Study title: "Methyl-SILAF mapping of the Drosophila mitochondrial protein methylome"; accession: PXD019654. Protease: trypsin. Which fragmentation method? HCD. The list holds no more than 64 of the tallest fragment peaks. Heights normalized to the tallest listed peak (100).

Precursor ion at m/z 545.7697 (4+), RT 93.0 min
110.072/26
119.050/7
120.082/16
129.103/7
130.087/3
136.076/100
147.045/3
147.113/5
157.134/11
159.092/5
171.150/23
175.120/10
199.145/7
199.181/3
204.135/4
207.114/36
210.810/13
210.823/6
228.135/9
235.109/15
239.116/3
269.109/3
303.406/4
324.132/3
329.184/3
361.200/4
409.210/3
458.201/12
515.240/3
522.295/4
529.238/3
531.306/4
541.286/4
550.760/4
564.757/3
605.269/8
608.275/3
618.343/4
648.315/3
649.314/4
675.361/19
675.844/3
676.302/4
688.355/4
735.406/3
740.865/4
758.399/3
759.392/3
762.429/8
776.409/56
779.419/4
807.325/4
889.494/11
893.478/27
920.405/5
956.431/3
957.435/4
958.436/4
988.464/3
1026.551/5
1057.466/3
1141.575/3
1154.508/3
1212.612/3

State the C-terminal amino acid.
The residue is arginine (R).

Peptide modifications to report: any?
The answer is no.

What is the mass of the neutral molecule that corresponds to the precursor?
2179.050 Da, the result of (m/z minus 1.00728) times 4.

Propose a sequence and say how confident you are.
YAINTHMHADHITGSGWLR, probability 0.99

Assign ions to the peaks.
175.12 y(1) +R | 531.31 y(4) +GWL | 618.34 y(5) +S | 675.36 y(6) +G | 776.41 y(7) +T | 889.49 y(8) +I | 1026.55 y(9) +H | 1141.58 y(10) +D | 1212.61 y(11) +A | 740.87 y(13)^2+ +MH | 235.11 b(2) +YA | 1154.51 b(10) | 758.40 y(7)-H2O | 207.11 a(2) | 228.14 IN internal | 239.12 TH internal | 269.11 HM internal | 324.13 HAD internal | 329.18 INT internal | 110.07 imm(H) | 136.08 imm(Y) | 159.09 imm(W)

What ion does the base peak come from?
For m/z 136.076, the assignment is imm(Y): the immonium ion of tyrosine.

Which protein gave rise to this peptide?
Persulfide dioxygenase ETHE1, mitochondrial (CG30022;CG30023, Q86PD3), residues 99 to 117.

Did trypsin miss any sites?
Missed cleavages: none.

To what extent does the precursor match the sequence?
With a calculated m/z of 545.7668, the error comes to +5.3 ppm.